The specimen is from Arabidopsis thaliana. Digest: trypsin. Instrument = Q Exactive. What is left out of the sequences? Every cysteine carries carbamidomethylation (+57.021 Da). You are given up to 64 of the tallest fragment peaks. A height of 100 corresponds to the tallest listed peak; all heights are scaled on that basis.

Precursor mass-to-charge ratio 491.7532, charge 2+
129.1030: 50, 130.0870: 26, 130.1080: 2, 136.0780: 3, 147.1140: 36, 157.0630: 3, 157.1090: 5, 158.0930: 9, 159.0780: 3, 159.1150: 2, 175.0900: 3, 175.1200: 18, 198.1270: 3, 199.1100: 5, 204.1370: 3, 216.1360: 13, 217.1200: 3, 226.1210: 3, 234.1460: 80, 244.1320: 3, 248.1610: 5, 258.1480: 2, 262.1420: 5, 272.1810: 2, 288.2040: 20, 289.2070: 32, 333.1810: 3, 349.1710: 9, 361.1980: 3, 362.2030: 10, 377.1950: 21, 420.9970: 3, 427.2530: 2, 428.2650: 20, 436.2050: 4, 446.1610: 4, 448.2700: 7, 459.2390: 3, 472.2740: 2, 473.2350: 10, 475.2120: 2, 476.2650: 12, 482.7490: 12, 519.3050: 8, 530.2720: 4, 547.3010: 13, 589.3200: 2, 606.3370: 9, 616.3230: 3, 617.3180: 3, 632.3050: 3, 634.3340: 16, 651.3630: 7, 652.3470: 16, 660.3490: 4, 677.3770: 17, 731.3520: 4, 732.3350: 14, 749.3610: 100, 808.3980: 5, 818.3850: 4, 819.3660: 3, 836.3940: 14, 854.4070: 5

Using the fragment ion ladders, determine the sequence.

The neutral mass of the precursor (m/z 491.7532, 2+) is 981.492 Da.

y-ion series, C-terminus onward, starting at 19.018 (water plus a proton):
y1 147.1140: +128.0962 = K
y2 234.1460: +87.0320 = S
y3 349.1710: +115.0250 = a mass that would fit D
y4 436.2050: +87.0340 = S
MH+ - last y ion: 546.29 = a gap of unknown composition

We read the b series from the N-terminus, starting from a proton (1.007):
b ion 377.1950: +376.1877 = a gap of unknown composition
b ion 476.2650: +99.0700 = V
b ion 547.3010: +71.0360 = A
b ion 634.3340: +87.0330 = S
b ion 749.3610: +115.0270 = a mass that would fit D
b ion 836.3940: +87.0330 = S
Last b -> MH+ - H2O (whole peptide): 128.09 = K

These singly charged ions give only part of the sequence: (376.1877 Da)VAS(115.0270 Da)SK.

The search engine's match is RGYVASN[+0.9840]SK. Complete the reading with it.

Gap 376.1877 -> RGY (376.186)
Gap 115.0270 -> N[+0.9840] (115.027)
The whole peptide comes to 981.488 Da, against 981.492 measured.

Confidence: 99%
Assigned peaks:
  147.1140 y1
  234.1460 y2
  349.1710 y3
  436.2050 y4
  377.1950 b3
  476.2650 b4
  547.3010 b5
  634.3340 b6
  749.3610 b7
  836.3940 b8
  129.1030 y1-H2O
  130.0870 y1-NH3
  216.1360 y2-H2O
  217.1200 y2-NH3
  459.2390 b4-NH3
  530.2720 b5-NH3
  616.3230 b6-H2O
  731.3520 b7-H2O
  732.3350 b7-NH3
  818.3850 b8-H2O
  819.3660 b8-NH3
  448.2700 a4
  519.3050 a5
  606.3370 a6
  808.3980 a8
  482.7490 parent-H2O^2
  159.0780 int AS
  258.1480 int VAS
  136.0780 Y immonium
  130.1080 y1-H2O iso1